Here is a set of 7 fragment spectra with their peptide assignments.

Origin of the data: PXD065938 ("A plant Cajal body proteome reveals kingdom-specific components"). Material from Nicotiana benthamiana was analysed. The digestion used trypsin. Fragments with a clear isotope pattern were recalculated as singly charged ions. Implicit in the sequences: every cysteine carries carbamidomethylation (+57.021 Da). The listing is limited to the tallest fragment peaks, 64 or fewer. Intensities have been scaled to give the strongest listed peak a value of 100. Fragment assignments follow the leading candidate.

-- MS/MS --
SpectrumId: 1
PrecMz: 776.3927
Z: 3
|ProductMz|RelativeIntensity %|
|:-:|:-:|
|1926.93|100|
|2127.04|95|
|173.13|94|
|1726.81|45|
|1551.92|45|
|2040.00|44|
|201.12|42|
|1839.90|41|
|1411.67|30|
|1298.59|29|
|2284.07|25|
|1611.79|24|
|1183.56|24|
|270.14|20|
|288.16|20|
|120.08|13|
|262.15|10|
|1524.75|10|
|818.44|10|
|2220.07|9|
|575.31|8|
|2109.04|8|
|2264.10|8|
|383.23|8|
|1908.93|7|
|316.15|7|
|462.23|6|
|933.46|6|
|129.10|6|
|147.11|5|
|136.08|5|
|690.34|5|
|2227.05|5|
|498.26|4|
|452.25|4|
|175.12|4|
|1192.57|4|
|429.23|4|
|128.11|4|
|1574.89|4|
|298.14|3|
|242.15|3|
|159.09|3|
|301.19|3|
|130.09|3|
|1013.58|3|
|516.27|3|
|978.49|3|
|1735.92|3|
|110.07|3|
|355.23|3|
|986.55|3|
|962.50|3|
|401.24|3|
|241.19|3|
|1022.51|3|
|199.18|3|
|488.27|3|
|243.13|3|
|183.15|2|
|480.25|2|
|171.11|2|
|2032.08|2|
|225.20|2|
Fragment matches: 175.12 is y1 +R, 262.15 is y2 +S, 462.23 is y4 +AE, 575.31 is y5 +I, 690.34 is y6 +D, 818.44 is y7 +K, 933.46 is y8 +D, 1183.56 is y10 +YS, 1298.59 is y11 +D, 1411.67 is y12 +L, 1524.75 is y13 +L, 1611.79 is y14 +S, 1726.81 is y15 +D, 1839.90 is y16 +L, 1926.93 is y17 +S, 2040.00 is y18 +L, 2127.04 is y19 +S, 201.12 is b2 +SL, 288.16 is b3 +S, 401.24 is b4 +L, 488.27 is b5 +S, 1908.93 is y17-H2O, 2109.04 is y19-H2O, 270.14 is b3-H2O, 383.23 is b4-H2O, 173.13 is a2, 298.14 is SLD-H2O internal, 316.15 is SLD internal, 429.23 is LSLD internal, 136.08 is immonium Y
Peptide matches:
1) SLSLSLDSLLDYSDKDIAESR 0.99
Molecular formula: C99H163N25O39 | Precursor error: +1.0 ppm | Precursor neutral mass: 2326.156 Da

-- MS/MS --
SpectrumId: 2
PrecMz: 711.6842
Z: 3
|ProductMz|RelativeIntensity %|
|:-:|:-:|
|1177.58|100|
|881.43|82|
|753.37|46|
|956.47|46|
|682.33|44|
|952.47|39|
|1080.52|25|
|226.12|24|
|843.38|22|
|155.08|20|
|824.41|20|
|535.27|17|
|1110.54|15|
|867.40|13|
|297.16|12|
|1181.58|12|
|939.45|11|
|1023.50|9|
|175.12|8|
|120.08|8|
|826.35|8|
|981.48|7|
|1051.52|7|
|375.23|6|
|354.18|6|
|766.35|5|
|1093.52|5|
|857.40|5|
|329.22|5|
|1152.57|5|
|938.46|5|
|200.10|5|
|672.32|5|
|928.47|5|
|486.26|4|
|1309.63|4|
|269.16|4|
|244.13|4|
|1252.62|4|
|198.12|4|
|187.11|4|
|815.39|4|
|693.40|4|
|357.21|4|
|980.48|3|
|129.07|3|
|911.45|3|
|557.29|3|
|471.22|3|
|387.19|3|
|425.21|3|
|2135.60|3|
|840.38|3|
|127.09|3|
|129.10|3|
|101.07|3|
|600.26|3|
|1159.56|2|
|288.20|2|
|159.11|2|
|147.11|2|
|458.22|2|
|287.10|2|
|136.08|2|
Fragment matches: 175.12 is y1 +R, 288.20 is y2 +I, 375.23 is y3 +S, 535.27 is y4 +C, 682.33 is y5 +F, 753.37 is y6 +A, 824.41 is y7 +A, 881.43 is y8 +G, 952.47 is y9 +A, 1023.50 is y10 +A, 1080.52 is y11 +G, 1177.58 is y12 +P, 187.11 is b2 +VS, 244.13 is b3 +G, 357.21 is b4 +L, 486.26 is b5 +E, 557.29 is b6 +A, 672.32 is b7 +D, 843.38 is b9 +GN, 956.47 is b10 +L, 1110.54 is b12 +PG, 1181.58 is b13 +A, 1252.62 is b14 +A, 1309.63 is b15 +G, 1159.56 is y12-H2O, 815.39 is y17-H2O++, 226.12 is b3-H2O, 826.35 is b9-NH3, 938.46 is b10-H2O, 939.45 is b10-NH3, 1093.52 is b12-NH3, 159.11 is a2, 329.22 is a4, 928.47 is a10, 101.07 is GA-CO internal, 127.09 is PG-CO internal, 129.07 is GA internal, 155.08 is PG internal, 200.10 is GAA internal, 287.10 is DGN internal, 297.16 is PGAA internal, 354.18 is PGAAG internal, 387.19 is SGLE internal, 425.21 is PGAAGA internal, 120.08 is immonium F
Peptide matches:
1) VSGLEADGNLPGAAGAAFCSIR 0.99
Molecular formula: C90H145N27O31S | Precursor error: -0.6 ppm | Precursor neutral mass: 2132.031 Da

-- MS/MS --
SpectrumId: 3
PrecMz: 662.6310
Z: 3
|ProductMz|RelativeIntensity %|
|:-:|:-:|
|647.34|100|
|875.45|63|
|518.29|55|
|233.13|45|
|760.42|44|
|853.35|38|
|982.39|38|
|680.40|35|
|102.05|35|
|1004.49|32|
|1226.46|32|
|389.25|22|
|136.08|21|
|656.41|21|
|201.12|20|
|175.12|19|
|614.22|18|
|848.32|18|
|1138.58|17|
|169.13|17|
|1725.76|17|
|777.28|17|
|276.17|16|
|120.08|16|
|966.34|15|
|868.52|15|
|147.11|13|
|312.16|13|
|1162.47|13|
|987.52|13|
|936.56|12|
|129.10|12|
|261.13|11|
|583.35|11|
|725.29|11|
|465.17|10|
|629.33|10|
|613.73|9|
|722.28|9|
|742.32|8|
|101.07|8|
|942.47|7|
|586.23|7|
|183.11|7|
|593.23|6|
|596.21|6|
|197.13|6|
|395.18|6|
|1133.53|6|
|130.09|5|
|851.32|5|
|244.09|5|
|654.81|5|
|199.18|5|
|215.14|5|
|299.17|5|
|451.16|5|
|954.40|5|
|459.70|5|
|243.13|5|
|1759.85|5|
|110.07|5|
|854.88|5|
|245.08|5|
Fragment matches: 175.12 is y1 +R, 276.17 is y2 +T, 389.25 is y3 +L, 518.29 is y4 +E, 647.34 is y5 +E, 760.42 is y6 +L, 875.45 is y7 +D, 1004.49 is y8 +E, 1133.53 is y9 +E, 1725.76 is y14, 261.13 is b2 +M(+15.99)L, 725.29 is b6, 853.35 is b7 +Q, 982.39 is b8 +E, 1226.46 is b10 +ED, 613.73 is b10++, 629.33 is y5-H2O, 197.13 is b2-CH4SO, 1162.47 is b10-CH4SO, 233.13 is a2, 954.40 is a8, 215.14 is LT internal, 243.13 is LE internal, 244.09 is DQ internal, 245.08 is ED internal, 465.17 is PHDD internal, 593.23 is PHDDQ internal, 722.28 is PHDDQE internal, 101.07 is immonium Q, 102.05 is immonium E, 110.07 is immonium H
Peptide matches:
1) M(+15.99)LPHDDQEEDLEELTR 0.99
Molecular formula: C81H128N22O34S | Precursor error: +1.4 ppm | Precursor neutral mass: 1984.871 Da

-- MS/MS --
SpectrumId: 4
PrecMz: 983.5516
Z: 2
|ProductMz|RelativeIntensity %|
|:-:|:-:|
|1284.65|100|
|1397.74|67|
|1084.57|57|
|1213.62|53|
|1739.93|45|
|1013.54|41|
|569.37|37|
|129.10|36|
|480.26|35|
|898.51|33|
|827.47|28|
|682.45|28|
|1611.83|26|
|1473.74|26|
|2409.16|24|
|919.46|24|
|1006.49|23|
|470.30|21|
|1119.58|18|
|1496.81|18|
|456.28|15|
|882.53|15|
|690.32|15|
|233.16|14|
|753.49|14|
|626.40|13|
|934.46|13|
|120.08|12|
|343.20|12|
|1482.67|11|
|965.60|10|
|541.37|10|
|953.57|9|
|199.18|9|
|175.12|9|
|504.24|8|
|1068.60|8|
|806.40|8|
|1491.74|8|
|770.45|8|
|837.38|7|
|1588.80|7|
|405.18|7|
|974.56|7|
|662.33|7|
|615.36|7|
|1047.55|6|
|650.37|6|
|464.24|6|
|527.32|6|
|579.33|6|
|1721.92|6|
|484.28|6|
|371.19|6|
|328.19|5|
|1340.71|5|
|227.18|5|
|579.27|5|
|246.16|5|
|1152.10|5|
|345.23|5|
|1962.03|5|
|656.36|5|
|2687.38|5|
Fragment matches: 175.12 is y1 +R, 246.16 is y2 +A, 345.23 is y3 +V, 626.40 is y6 +PAL, 770.45 is y8 +GS, 827.47 is y9 +G, 898.51 is y10 +A, 1013.54 is y11 +D, 1084.57 is y12 +A, 1213.62 is y13 +E, 1284.65 is y14 +A, 1397.74 is y15 +I, 1496.81 is y16 +V, 1611.83 is y17 +D, 1739.93 is y18 +K, 227.18 is b2 +LI, 470.30 is b4 +KD, 569.37 is b5 +V, 682.45 is b6 +I, 753.49 is b7 +A, 882.53 is b8 +E, 953.57 is b9 +A, 1068.60 is b10 +D, 1340.71 is b14, 1721.92 is y18-H2O, 199.18 is a2, 541.37 is a5, 974.56 is parent-H2O++, 328.19 is DVI internal, 343.20 is KDV internal, 456.28 is IKDV internal
Peptide matches:
1) LIKDVIAEADAGGSPALVAR 0.99
Molecular formula: C86H148N24O28 | Precursor error: -0.4 ppm | Precursor neutral mass: 1965.089 Da

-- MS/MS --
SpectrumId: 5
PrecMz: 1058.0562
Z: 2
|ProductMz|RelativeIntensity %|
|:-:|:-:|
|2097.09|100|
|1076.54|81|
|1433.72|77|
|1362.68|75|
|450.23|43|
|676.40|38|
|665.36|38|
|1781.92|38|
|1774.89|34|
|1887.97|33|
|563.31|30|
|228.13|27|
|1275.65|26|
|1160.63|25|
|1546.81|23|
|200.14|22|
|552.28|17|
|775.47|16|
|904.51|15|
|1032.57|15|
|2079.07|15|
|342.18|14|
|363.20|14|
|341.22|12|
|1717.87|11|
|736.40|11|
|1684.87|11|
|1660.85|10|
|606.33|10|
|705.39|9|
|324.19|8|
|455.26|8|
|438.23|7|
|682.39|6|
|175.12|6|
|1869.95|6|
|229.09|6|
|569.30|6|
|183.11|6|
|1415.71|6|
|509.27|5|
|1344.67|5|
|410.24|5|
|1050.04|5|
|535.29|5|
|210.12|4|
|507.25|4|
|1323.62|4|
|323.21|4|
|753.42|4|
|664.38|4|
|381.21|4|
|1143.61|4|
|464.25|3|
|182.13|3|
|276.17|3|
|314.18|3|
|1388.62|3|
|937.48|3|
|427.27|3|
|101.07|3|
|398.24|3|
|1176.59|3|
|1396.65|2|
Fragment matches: 175.12 is y1 +R, 276.17 is y2 +T, 363.20 is y3 +S, 450.23 is y4 +S, 563.31 is y5 +L, 676.40 is y6 +L, 775.47 is y7 +V, 904.51 is y8 +E, 1032.57 is y9 +Q, 1160.63 is y10 +Q, 1275.65 is y11 +D, 1362.68 is y12 +S, 1433.72 is y13 +A, 1546.81 is y14 +L, 1660.85 is y15 +N, 1717.87 is y16 +G, 1774.89 is y17 +G, 1887.97 is y18 +L, 228.13 is b2 +QV, 341.22 is b3 +L, 398.24 is b4 +G, 455.26 is b5 +G, 569.30 is b6 +N, 682.39 is b7 +L, 753.42 is b8 +A, 1143.61 is y10-NH3, 1344.67 is y12-H2O, 1415.71 is y13-H2O, 1869.95 is y18-H2O, 210.12 is b2-H2O, 323.21 is b3-H2O, 324.19 is b3-NH3, 381.21 is b4-NH3, 438.23 is b5-NH3, 552.28 is b6-NH3, 664.38 is b7-H2O, 665.36 is b7-NH3, 736.40 is b8-NH3, 937.48 is b10-H2O, 1323.62 is b13-NH3, 101.07 is a1, 200.14 is a2, 427.27 is a5, 229.09 is GGN internal, 342.18 is LGGN internal
Peptide matches:
1) QVLGGNLASDQQEVLLSSTR 0.99
Molecular formula: C88H151N27O33 | Precursor error: +0.5 ppm | Precursor neutral mass: 2114.098 Da

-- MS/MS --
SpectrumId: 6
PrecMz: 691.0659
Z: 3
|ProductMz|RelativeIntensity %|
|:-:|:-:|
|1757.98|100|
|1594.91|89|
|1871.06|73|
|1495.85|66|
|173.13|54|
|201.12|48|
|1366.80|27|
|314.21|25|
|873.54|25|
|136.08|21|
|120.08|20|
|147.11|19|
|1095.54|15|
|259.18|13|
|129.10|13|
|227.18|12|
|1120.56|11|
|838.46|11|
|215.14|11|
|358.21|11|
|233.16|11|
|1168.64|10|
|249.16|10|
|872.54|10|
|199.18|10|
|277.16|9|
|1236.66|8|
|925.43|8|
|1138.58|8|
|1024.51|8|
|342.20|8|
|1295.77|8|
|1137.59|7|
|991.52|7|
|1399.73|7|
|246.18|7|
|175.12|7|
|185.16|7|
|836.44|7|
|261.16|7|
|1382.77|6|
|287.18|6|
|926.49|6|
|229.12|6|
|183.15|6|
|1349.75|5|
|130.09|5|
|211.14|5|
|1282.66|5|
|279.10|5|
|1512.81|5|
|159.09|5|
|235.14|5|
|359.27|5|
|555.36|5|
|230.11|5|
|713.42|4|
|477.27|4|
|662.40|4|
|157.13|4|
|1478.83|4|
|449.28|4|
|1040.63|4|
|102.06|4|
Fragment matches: 147.11 is y1 +K, 246.18 is y2 +V, 359.27 is y3 +L, 555.36 is y10++, 1295.77 is y12 +AD, 1366.80 is y13 +A, 1495.85 is y14 +E, 1594.91 is y15 +V, 1757.98 is y16 +Y, 1871.06 is y17 +L, 201.12 is b2 +SL, 314.21 is b3 +L, 477.27 is b4 +Y, 129.10 is y1-H2O, 130.09 is y1-NH3, 1478.83 is y14-NH3, 173.13 is a2, 449.28 is a4, 199.18 is LL-CO internal, 227.18 is LL internal, 229.12 is VE internal, 249.16 is LY-CO internal, 277.16 is LY internal, 102.06 is immonium E, 136.08 is immonium Y
Peptide matches:
1) SLLYVEAADRPGLIVDLVK 0.99
Molecular formula: C95H159N23O28 | Precursor error: +1.6 ppm | Precursor neutral mass: 2070.176 Da

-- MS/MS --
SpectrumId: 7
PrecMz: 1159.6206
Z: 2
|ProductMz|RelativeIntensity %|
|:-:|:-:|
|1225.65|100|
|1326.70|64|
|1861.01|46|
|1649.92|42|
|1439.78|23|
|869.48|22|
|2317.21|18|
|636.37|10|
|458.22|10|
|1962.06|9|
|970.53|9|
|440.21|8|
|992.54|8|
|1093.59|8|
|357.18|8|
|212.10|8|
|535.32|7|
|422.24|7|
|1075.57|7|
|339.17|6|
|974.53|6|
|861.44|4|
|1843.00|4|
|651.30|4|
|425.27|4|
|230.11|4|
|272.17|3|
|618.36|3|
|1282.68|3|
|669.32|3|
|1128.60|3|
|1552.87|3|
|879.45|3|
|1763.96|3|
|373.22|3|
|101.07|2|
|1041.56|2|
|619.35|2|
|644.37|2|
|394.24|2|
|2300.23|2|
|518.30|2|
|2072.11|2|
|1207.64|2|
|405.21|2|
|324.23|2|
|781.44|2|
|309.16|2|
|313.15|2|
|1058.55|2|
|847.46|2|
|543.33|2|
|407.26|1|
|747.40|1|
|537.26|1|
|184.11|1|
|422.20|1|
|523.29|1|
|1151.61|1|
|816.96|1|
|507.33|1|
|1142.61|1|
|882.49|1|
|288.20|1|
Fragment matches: 272.17 is y2 +PR, 373.22 is y3 +T, 543.33 is y5 +GL, 644.37 is y6 +T, 869.48 is y9 +PGA, 970.53 is y10 +T, 1041.56 is y11 +A, 1128.60 is y12 +S, 1225.65 is y13 +P, 1326.70 is y14 +T, 1439.78 is y15 +L, 1552.87 is y16 +L, 1649.92 is y17 +P, 1763.96 is y18 +N, 882.49 is y18++, 1861.01 is y19 +P, 1962.06 is y20 +T, 357.18 is b3 +EVQ, 458.22 is b4 +T, 669.32 is b6 +PN, 879.45 is b8 +PL, 992.54 is b9 +L, 1093.59 is b10 +T, 1207.64 is y13-H2O, 1843.00 is y19-H2O, 2072.11 is y21-H2O, 339.17 is b3-H2O, 440.21 is b4-H2O, 537.26 is b5-H2O, 861.44 is b8-H2O, 974.53 is b9-H2O, 1075.57 is b10-H2O, 184.11 is PN-CO internal, 212.10 is PN internal, 230.11 is QT internal, 309.16 is PNP internal, 313.15 is TPN internal, 324.23 is PLL internal, 422.24 is PNPL internal, 425.27 is PLLT internal, 535.32 is PNPLL internal, 636.37 is PNPLLT internal, 101.07 is immonium Q
Peptide matches:
1) EVQTPNPLLTPSATPGATGLTPR 0.99
Molecular formula: C101H168N28O34 | Precursor error: -0.5 ppm | Precursor neutral mass: 2317.227 Da